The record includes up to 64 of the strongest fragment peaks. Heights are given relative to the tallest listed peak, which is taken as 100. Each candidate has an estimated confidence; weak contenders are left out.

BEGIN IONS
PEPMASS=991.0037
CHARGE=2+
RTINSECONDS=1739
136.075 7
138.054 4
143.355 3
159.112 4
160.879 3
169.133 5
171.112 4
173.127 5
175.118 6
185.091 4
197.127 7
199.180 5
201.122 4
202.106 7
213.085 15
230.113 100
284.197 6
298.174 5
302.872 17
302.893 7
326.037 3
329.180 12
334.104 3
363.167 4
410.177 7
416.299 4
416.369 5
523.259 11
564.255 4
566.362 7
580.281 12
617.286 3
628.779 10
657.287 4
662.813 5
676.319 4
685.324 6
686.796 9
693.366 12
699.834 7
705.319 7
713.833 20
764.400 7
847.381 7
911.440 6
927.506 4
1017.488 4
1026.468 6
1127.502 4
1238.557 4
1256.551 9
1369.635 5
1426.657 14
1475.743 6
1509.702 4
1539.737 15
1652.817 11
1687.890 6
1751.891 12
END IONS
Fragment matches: 230.11 is y_2, 713.83 is b_14^2+, 1539.74 is b_15, 213.09 is y_2-NH3, 1426.66 is b_14, 693.37 is b_7, 1751.89 is b_17, 329.18 is y_3, 580.28 is b_6, 1652.82 is b_16, 523.26 is b_5, 628.78 is b_12^2+, 1256.55 is b_12, 705.32 is b_14-NH3^2+, 410.18 is b_4, 764.40 is b_8, 197.13 is internal VP, 1026.47 is b_10, 1687.89 is b_17-CH4SO, 284.20 is internal IGI, 685.32 is b_13^2+, 911.44 is b_9, 1475.74 is b_15-CH4SO, 1369.64 is b_13, 169.13 is internal VP-CO, 564.26 is b_11^2+, 1127.50 is b_11, 171.11 is internal IG, 676.32 is b_13-H2O^2+, 334.10 is internal AM[Oxidation]D
Proposed sequence: ASHNIGIAM[Oxidation]DTELGLIVPN (99%)
Calculated monoisotopic mass: 1979.9986 Da
Protein: Lipoamide acyltransferase component of branched-chain alpha-keto acid dehydrogenase complex, mitochondrial (Dbt, P53395)
Residues: 340-358
Peptide ends: one end was not made by the enzyme
Residues whose order the peaks leave open: A1-N4, P18-N19

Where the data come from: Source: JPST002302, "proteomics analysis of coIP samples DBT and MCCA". organism=Mus musculus. Recorded for this sample: treatment: anti-DBT antibody pull-down. Enzyme used for proteolysis: trypsin. MS instrument: Q Exactive | fragmentation: HCD.